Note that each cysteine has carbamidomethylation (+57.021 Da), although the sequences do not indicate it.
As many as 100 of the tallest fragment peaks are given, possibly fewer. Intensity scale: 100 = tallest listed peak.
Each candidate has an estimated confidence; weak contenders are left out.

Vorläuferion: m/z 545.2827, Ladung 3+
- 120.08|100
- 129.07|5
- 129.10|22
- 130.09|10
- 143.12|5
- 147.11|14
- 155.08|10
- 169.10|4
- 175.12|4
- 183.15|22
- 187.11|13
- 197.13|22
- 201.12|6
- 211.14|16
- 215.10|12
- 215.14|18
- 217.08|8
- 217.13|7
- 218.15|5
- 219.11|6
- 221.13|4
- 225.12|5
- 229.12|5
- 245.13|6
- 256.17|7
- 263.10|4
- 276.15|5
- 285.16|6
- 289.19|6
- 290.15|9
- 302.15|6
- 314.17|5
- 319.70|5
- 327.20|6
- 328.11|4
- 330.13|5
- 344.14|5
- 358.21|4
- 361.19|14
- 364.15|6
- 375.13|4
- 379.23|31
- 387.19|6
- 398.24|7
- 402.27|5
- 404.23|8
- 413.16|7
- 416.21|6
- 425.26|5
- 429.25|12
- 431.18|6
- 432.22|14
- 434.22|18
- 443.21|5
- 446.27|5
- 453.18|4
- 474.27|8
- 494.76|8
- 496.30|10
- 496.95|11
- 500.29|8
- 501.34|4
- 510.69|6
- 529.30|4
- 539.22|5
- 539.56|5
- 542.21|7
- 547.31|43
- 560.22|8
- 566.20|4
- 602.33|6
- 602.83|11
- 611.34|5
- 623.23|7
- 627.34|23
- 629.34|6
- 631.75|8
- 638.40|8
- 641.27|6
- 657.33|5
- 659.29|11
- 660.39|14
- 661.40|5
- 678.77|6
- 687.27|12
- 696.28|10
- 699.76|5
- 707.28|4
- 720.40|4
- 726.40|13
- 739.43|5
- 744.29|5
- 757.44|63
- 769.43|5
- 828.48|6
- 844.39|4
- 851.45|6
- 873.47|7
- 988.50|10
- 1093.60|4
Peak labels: 120.08 = F immonium, 129.10 = y1-H2O, 130.09 = y1-NH3, 147.11 = y1, 187.11 = a2, 215.10 = b2, 276.15 = y2, 314.17 = b3, 344.14 = int(DVE), 364.15 = int(SEF), 379.23 = y7^2, 416.21 = y4-H2O, 429.25 = int(FAPI), 431.18 = int(DVES), 434.22 = y4, 443.21 = b4, 529.30 = y5-H2O, 547.31 = y5, 611.34 = int(PIIGTE), 641.27 = b6-H2O, 659.29 = b6, 660.39 = y6, 739.43 = y7-H2O, 757.44 = y7, 828.48 = y8
Assignment: VDVESEFAPIIGTEK - 0.99
Modified residues: none; Elemental formula: C73H116N16O26; Theoretical neutral mass: 1632.8247 Da; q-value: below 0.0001; Taxon: Bacillus atrophaeus; Residues the ladder does not order: V1-D2, S5-E6, G12-T13

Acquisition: The sample originates from Bacillus atrophaeus ATCC 9372. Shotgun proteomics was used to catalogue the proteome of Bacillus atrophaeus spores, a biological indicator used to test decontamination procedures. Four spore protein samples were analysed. Sample conditions: strain: ATCC 9372; material: spores; extract: SDS-PAGE single band, trypsin digest. Digested with trypsin. What were the spectra measured on? Q Exactive HF.